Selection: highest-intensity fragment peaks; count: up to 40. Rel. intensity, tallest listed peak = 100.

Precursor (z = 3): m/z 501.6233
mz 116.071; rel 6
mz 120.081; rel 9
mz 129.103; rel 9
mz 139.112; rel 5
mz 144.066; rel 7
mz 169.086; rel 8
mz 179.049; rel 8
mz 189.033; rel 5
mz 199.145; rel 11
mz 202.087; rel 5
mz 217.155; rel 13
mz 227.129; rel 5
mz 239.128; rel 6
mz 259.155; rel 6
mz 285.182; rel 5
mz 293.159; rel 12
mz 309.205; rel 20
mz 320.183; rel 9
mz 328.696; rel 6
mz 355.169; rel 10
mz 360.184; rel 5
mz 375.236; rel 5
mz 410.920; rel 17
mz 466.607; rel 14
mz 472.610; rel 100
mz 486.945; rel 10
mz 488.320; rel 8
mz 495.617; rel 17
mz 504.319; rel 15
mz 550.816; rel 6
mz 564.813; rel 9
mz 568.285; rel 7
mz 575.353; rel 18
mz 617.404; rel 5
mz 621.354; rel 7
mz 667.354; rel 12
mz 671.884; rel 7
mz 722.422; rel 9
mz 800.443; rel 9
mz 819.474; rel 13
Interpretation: [+42.0106]-TERRVPFSLLRS, probability 99%
PTMs: acetylation on the N-terminus | Chemical formula: C66H111N21O19 | Cleavages seen: 9 of 11 | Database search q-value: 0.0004 | Taxon: Mus musculus
Peak annotations: 116.071 -> a(1)+, 120.081 -> Imm-F, 144.066 -> b(1)+, 293.159 -> b(4)++, 375.236 -> y(3)+, 410.920 -> y(10)+++, 488.320 -> y(4)+, 495.617 -> p-H2O+++, 564.813 -> b(9)++, 568.285 -> b(4)-NH3+, 575.353 -> y(5)+, 621.354 -> b(10)++, 667.354 -> b(5)-NH3+, 671.884 -> y(11)-NH3++, 722.422 -> y(6)+, 819.474 -> y(7)+

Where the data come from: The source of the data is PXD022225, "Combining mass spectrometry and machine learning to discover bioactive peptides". This sample is of Mus musculus origin. Undigested sample; no protease applied. Frag. method: HCD.